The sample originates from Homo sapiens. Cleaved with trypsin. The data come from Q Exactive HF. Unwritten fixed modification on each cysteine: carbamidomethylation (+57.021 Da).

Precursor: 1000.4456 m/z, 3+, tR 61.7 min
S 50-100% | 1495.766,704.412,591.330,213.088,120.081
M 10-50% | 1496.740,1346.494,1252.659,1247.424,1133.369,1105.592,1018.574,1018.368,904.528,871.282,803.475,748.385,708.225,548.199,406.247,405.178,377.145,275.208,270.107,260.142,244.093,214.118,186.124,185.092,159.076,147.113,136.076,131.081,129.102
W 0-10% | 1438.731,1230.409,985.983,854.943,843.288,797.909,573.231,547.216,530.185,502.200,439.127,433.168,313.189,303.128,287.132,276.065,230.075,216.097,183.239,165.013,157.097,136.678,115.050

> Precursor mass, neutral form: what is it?
2998.315 Da, where the mass equals 3 times (m/z − 1.00728).

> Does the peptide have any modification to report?
None.

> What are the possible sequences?
  ASPDGYDCYFDNVGGEFSNTVIGQMKK (0.99)

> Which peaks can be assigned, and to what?
147.11 y1+
275.21 y2+
406.25 y3+
591.33 y5+
704.41 y6+
803.48 y7+
904.53 y8+
1018.57 y9+
1105.59 y10+
1252.66 y11+
1438.73 y13+
1495.77 y14+
748.39 y14++
797.91 y15++
854.94 y16++
985.98 y18++
159.08 b2+
129.10 y1-H2O+
573.23 b6-H2O+
131.08 a2+
115.05 int. GG
157.10 int. VG
185.09 int. SP
186.12 int. NV-CO
213.09 int. PD
214.12 int. NV
216.10 int. NT
230.08 int. DN
244.09 int. GGE
260.14 int. MK
270.11 int. PDG
276.07 int. DC
303.13 int. SNT
377.15 int. FDN
433.17 int. PDGY
439.13 int. YDC
548.20 int. PDGYD
708.23 int. PDGYDC
120.08 imm F
136.08 imm Y

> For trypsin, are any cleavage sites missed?
It contains 1, located after K26.

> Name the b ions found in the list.
b2.